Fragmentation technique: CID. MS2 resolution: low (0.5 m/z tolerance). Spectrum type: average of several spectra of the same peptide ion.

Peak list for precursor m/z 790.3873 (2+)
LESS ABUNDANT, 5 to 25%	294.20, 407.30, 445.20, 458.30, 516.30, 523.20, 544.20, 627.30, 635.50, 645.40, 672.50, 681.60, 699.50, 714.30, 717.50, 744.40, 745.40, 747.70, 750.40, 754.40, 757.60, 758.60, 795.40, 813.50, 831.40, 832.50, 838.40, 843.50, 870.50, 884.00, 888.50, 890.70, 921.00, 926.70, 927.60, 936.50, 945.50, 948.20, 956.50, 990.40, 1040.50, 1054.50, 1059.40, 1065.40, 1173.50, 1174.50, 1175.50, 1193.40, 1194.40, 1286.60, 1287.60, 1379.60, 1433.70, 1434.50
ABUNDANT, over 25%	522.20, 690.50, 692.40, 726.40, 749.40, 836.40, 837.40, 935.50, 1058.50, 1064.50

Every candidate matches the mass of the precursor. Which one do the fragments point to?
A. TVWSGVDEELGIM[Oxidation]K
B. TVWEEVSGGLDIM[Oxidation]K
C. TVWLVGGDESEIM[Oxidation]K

The answer is B.

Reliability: confident
Annotated peaks: y2 at 294.20; y3 at 407.30; b4 at 516.30; y4 at 522.20; y4+i at 523.20; b5-18 at 627.30; b5 at 645.40; y12^2 at 690.50; y6 at 692.40; b6-18 at 726.40; b6 at 744.40; b6+i at 745.40; y7 at 749.40; y7+i at 750.40; b7 at 831.40; b7+i at 832.50; y8 at 836.40; y8+i at 837.40; b8-18 at 870.50; b8 at 888.50; y9 at 935.50; y9+i at 936.50; b9 at 945.50; b10-18 at 1040.50; b10 at 1058.50; b10+i at 1059.40; y10 at 1064.50; y10+i at 1065.40; b11 at 1173.50; b11+i at 1174.50; b12 at 1286.60; b12+i at 1287.60; y12 at 1379.60; b13 at 1433.70